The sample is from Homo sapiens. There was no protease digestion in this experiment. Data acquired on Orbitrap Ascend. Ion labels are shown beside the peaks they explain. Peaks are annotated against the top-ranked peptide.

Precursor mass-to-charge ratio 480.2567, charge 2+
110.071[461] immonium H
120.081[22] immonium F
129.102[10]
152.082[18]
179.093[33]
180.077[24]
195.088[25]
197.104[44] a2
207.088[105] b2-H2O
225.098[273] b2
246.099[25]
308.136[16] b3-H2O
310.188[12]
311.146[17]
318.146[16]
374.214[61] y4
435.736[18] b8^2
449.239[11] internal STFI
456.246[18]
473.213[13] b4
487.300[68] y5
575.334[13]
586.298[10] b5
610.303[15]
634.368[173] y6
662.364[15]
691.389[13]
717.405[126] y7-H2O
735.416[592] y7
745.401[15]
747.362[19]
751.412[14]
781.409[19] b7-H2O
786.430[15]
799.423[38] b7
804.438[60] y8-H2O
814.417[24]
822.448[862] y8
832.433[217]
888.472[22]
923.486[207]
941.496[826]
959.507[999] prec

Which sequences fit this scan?
HSTFIGRAA (very high)